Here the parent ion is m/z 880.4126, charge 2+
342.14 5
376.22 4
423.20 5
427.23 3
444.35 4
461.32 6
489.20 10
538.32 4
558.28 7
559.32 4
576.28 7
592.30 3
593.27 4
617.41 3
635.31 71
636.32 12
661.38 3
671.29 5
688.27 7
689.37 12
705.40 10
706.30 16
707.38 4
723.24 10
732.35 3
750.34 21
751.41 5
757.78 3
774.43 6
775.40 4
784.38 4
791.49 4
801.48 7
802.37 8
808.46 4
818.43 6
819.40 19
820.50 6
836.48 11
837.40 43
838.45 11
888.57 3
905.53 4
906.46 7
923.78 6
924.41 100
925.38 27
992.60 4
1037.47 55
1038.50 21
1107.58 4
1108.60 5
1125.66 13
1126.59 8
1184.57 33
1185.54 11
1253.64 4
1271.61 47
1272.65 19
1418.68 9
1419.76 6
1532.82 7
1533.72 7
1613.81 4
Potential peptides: {"INNFSFLSSDPDFEK": 0.99}
PTMs: none | Precursor error: +0.3 ppm | Bonds covered: 12 of 14 | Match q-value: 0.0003 | Protein's organism: Mesomycoplasma hyopneumoniae
Fragment annotation:
342.14 5 b3+
376.22 4 none
423.20 5 y3+
427.23 3 none
444.35 4 none
461.32 6 a4+
489.20 10 b4+
538.32 4 y4+
558.28 7 b5-H2O+
559.32 4 none
576.28 7 b5+
592.30 3 none
593.27 4 none
617.41 3 none
635.31 71 y5+
636.32 12 none
661.38 3 none
671.29 5 none
688.27 7 none
689.37 12 none
705.40 10 b6-H2O+
706.30 16 b6-NH3+
707.38 4 b6-NH3+ iso1
723.24 10 b6+
732.35 3 y6-H2O+
750.34 21 y6+
751.41 5 y6+ iso1
757.78 3 none
774.43 6 none
775.40 4 none
784.38 4 none
791.49 4 none
801.48 7 none
802.37 8 none
808.46 4 a7+
818.43 6 b7-H2O+
819.40 19 b7-NH3+ or y7-H2O+
820.50 6 none
836.48 11 b7+
837.40 43 y7+
838.45 11 y7+ iso1
888.57 3 none
905.53 4 b8-H2O+
906.46 7 none
923.78 6 none
924.41 100 y8+
925.38 27 y8+ iso1
992.60 4 b9-H2O+
1037.47 55 y9+
1038.50 21 y9+ iso1
1107.58 4 b10-H2O+
1108.60 5 b10-NH3+
1125.66 13 b10+
1126.59 8 b10+ iso1
1184.57 33 y10+
1185.54 11 y10+ iso1
1253.64 4 y11-H2O+
1271.61 47 y11+
1272.65 19 y11+ iso1
1418.68 9 y12+
1419.76 6 y12+ iso1
1532.82 7 y13+
1533.72 7 y13+ iso1
1613.81 4 b14+

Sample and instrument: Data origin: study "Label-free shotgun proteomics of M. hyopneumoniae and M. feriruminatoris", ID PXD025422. Species listed for the study: Mesomycoplasma hyopneumoniae 232 and Mycoplasma feriruminatoris. The sample: strain: 232; material: cells; medium: Hayflick medium without glucose with 0.5% sodium pyruvate; time: 48 h growth. The sample was digested using trypsin. The spectra come from LTQ Orbitrap Velos, and fragmentation was by CID. Fragment masses are of low resolution, good to about 0.5 m/z.